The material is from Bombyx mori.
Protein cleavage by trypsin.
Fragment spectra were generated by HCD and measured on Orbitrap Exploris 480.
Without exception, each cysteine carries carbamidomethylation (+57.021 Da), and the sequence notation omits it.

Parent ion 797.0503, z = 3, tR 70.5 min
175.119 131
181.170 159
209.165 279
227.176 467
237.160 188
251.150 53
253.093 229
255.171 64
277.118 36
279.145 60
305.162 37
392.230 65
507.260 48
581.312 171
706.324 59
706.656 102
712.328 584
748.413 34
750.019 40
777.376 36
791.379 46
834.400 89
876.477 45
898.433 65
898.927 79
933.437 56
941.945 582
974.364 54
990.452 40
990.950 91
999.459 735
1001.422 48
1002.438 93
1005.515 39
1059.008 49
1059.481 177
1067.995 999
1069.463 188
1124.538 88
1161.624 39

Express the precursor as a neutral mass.
With 1.00728 as the proton mass, (m/z − 1.00728) × 3 = 2388.129 Da.

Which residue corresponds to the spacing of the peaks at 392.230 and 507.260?
They sit 115.030 apart, and that matches aspartate (D) (residue mass 115.027).

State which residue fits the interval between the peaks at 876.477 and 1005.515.
The gap amounts to 129.038; the matching residue is glutamate (E) at residue mass 129.043.

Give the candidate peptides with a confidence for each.
[Formyl]-IIHDSQNNYDREQQQGLFR [0.85] / anything else [0.15]

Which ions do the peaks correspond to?
- 175.119: y1
- 227.176: a2
- 237.160: b2-H2O
- 251.150: internal IH
- 253.093: internal HD
- 255.171: b2
- 305.162: y2-NH3
- 392.230: b3
- 507.260: b4
- 581.312: y9(2+)
- 712.328: y17(3+)
- 748.413: y6
- 750.019: y18(3+)
- 777.376: y12(2+)
- 791.379: parent-NH3(3+)
- 834.400: y13(2+)
- 876.477: y7
- 898.433: y14(2+)
- 898.927: y14(2+)+i
- 933.437: y15-NH3(2+)
- 941.945: y15(2+)
- 990.452: y16-H2O(2+)
- 990.950: y16-NH3(2+)
- 999.459: y16(2+)
- 1005.515: y8
- 1059.481: y17-NH3(2+)
- 1067.995: y17(2+)
- 1124.538: y18(2+)
- 1161.624: y9